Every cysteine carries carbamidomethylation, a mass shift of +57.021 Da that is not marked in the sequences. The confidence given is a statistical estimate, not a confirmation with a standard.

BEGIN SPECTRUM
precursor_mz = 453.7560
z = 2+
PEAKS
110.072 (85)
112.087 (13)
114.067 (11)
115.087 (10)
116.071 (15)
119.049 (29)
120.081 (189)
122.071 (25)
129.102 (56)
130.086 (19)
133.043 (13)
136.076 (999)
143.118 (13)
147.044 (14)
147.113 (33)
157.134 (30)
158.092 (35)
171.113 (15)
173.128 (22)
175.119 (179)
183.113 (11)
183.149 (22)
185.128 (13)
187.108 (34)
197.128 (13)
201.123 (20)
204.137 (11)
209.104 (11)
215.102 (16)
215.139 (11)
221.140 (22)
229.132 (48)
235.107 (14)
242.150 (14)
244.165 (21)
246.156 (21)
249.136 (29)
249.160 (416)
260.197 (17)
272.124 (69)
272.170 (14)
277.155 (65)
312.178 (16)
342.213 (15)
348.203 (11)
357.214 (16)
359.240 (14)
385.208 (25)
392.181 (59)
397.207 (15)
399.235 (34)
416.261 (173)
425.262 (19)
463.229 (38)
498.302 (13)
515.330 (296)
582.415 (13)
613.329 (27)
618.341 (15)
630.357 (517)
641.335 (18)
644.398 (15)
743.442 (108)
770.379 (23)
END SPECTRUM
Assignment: YLDVGLAR
How sure: 99%
Modifications: none
Precursor error: +0.4 ppm
Neutral mass: 905.497 Da
Order not shown by the fragments: none
Ions assigned: 136.076 -> imm. Y, 630.357 -> y6, 249.160 -> a2, 515.330 -> y5, 175.119 -> y1, 416.261 -> y4, 743.442 -> y7, 272.124 -> int DVG, 277.155 -> b2, 392.181 -> b3, 229.132 -> y2-NH3, 158.092 -> y1-NH3, 187.108 -> int DV-CO, 399.235 -> y4-NH3, 157.134 -> int LA-CO, 613.329 -> y6-NH3, 385.208 -> int LDVG, 246.156 -> y2, 215.102 -> int DV, 171.113 -> int GL, 342.213 -> y3-NH3, 242.150 -> int GLA, 359.240 -> y3, 143.118 -> int GL-CO, 112.087 -> imm. R-NH3, 185.128 -> int LA, 498.302 -> y5-NH3

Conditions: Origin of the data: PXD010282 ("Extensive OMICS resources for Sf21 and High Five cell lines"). The study's record names Spodoptera frugiperda and Trichoplusia ni. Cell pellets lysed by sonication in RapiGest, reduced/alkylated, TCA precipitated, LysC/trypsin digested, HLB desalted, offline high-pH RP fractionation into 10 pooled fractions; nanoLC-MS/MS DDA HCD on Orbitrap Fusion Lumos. Experimental condition: strain: Sf21; material: cells; extract: tryptic peptides, high pH reversed-phase prefractionated; method: MaxQuant Andromeda peak list, HCD FTMS. The digestion used trypsin. These are deconvoluted peaks, so an ion of higher charge, the precursor included, can appear at its 1+ m/z.